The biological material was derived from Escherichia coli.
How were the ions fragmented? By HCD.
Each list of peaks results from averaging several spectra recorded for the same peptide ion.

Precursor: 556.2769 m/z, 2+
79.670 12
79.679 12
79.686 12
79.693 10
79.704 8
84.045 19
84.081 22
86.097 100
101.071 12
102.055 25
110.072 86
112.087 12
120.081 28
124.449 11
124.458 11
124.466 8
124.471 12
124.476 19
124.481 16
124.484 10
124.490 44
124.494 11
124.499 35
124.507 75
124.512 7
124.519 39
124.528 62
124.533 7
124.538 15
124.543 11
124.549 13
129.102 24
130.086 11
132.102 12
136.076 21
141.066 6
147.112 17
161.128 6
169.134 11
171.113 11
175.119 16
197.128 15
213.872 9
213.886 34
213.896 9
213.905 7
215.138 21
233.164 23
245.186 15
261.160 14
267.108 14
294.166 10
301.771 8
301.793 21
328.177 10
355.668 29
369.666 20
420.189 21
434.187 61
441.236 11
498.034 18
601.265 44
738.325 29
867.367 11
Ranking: {"RHFC[Carbamidomethyl]HELL": "very high"}
Mods: carbamidomethylation on C4 | Formula: C49H74N16O12S | Theoretical neutral mass: 1110.5393 Da | Share of listed intensity explained: 36% | Cleavages seen: 6 of 7 | From protein: Hydroxyethylthiazole kinase (thiM, P76423) | Residues: 110-117 | Protein's organism: Escherichia coli | Stretches of unproven order: R1-H2
What each peak is: immonium L/I at 86.10, immonium H at 110.07, b6^2 at 434.19, b4 at 601.27, b5 at 738.33, immonium F at 120.08, immonium E at 102.06, b5^2 at 369.67, immonium E-18 at 84.05, y2 at 245.19, y1 at 132.10, immonium R-17 at 112.09, b3 at 441.24, b6 at 867.37, b2 at 294.17